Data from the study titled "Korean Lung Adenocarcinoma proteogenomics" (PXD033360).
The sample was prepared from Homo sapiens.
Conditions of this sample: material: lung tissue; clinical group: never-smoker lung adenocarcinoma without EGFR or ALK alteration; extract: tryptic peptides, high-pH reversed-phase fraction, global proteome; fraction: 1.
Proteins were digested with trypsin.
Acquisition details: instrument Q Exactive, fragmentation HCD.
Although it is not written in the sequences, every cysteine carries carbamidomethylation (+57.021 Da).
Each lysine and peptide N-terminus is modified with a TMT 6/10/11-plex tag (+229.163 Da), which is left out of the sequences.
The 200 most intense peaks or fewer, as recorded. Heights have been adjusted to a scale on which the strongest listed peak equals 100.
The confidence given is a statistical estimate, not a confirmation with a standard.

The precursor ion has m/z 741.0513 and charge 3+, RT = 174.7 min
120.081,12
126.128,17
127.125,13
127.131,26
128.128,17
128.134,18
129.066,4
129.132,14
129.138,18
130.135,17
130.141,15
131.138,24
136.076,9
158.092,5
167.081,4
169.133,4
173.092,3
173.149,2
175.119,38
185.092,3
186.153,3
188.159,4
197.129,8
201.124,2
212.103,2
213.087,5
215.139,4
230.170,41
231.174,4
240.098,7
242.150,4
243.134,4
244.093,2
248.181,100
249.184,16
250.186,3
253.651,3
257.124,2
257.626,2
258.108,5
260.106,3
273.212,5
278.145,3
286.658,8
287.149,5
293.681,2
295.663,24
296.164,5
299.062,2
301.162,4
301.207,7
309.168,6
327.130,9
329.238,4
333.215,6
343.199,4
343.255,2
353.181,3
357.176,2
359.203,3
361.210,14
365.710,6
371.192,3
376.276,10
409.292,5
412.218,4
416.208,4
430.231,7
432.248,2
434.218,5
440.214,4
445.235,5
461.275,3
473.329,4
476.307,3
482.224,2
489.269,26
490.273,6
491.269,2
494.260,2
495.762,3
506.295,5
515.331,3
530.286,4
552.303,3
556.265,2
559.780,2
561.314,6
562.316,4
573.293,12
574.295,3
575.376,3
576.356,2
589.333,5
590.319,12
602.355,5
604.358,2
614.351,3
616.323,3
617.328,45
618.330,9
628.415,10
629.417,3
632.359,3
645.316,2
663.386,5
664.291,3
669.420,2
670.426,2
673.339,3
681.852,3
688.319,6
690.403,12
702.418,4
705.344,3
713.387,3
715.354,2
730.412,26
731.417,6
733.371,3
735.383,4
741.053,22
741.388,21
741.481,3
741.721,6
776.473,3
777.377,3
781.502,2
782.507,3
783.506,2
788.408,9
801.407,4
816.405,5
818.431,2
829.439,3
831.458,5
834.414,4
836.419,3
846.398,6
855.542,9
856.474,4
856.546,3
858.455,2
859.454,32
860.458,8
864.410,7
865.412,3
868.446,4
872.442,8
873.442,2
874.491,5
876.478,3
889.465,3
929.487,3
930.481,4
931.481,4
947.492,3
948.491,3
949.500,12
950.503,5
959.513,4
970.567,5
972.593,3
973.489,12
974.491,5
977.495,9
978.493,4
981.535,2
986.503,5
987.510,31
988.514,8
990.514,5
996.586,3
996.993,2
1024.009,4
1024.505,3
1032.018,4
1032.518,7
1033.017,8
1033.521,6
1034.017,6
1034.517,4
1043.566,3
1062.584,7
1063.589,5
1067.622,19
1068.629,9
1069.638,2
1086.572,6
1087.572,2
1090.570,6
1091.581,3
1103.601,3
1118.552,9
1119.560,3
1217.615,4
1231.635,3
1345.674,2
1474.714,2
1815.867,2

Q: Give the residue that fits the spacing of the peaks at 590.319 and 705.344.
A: The spacing comes out at 115.025. That corresponds to aspartate (D), residue mass 115.027.

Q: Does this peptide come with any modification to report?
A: None.

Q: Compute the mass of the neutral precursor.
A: M = (m/z − 1.00728) × 3 = 2220.132 Da.

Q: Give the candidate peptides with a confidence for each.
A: MQQLEQMLTALDQMRR
Probability correct: 99%
Competing matches: none

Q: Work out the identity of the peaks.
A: b3 617.328, tag ion 230.170, y1 175.119, b5 859.454, b6 987.510, b2 489.269, tag reporter 127.131, b4 730.412, tag reporter 131.138, y4++ 295.663, precursor+++ 741.053, precursor+++ isotope 741.388, tag reporter 128.134, tag reporter 129.138, tag reporter 128.128, tag reporter 130.135, tag reporter 126.128, tag reporter 130.141, tag reporter 129.132, b1 361.210, tag reporter 127.125, y4-NH3 573.293, y8-NH3 973.489, y4 590.319, b7 1118.552, b3 isotope 618.330, y7-NH3 872.442, b6 isotope 988.514, b5 isotope 860.458, internal LT-H2O 197.129, internal EQ-H2O 240.098, y9-NH3 1086.572, precursor+++ 2nd isotope 741.721, y5-NH3 688.319, b2 isotope 490.273, b4 isotope 731.417, a1 333.215, y4++ isotope 296.164, y8-NH3 isotope 974.491, y4-NH3++ 287.149, a5 831.458, y1-NH3 158.092, internal EQ 258.108, a3 589.333, y8 990.514, y7++ 445.235, internal LE 243.134, y6-NH3 801.407, precursor-NH3+++ 735.383, tag ion isotope 231.174, a4 702.418, y10-NH3 1217.615, a6 959.513, internal QL 242.150, internal LT 215.139, internal QMR 416.208, internal QLE-H2O 353.181, internal QLE 371.192, y11++ 681.852, a2 461.275, b7 isotope 1119.560, b4-NH3 713.387, y7 889.465, internal TA 173.092, y9++ 552.303, y8++ 495.762, y5 705.344, y4-NH3 isotope 574.295, y11-NH3++ 673.339, internal QM 260.106, y9 1103.601, b8 1231.635, internal DQ 244.093, y6 818.431, y7-NH3 isotope 873.442, y11-NH3 1345.674, internal QQ 257.124, internal LDQ 357.176, y12-NH3 1474.714, y9-NH3 isotope 1087.572

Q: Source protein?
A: Signal transducer and activator of transcription 3 (STAT3, P40763), residues 200 to 215.

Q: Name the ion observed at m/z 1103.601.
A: m/z 1103.601 is assigned as y9, that is, the last 9 residues (LTALDQMRR), charge 1+.

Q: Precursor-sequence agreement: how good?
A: The theoretical value, m/z 741.0533, yields a relative error of -2.7 ppm.

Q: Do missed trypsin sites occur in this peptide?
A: 1 missed, following R15.